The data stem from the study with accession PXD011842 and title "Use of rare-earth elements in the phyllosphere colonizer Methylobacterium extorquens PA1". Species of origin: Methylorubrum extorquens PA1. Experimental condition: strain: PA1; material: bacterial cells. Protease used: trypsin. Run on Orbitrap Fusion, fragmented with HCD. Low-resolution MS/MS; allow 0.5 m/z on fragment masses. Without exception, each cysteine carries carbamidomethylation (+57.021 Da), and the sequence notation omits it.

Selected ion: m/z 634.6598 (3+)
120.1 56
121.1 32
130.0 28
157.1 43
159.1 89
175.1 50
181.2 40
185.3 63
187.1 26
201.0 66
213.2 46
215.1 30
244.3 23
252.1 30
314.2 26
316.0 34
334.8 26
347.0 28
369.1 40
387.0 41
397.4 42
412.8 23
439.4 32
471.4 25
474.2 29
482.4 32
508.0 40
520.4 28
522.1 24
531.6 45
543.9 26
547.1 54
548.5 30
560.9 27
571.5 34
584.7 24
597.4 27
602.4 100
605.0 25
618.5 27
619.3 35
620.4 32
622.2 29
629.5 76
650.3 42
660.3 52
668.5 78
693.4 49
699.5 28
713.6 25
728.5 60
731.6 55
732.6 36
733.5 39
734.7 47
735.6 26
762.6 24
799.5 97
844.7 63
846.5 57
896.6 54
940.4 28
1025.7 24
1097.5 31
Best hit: [Carbamyl]-HAWLAALAEDIADLHGR - 85% / none of these - 15%
PTMs: carbamylation on the N-terminus
Monoisotopic mass: 1900.9544 Da
Intensity explained: 23%
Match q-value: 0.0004
Protein: Glutamate 5-kinase (proB, A0AAX3WBN0)
Position in protein: 34-50
Protein's organism: Methylorubrum extorquens
Neutral mass: 1900.958 Da
Ion assignments:
159.1: immonium W
175.1: y1
181.2: b1
252.1: b2
334.8: y6^2
369.1: y3
439.4: b8^2
482.4: y4
597.4: y5
622.2: b5
668.5: y6
693.4: b6
896.6: y8
1025.7: y9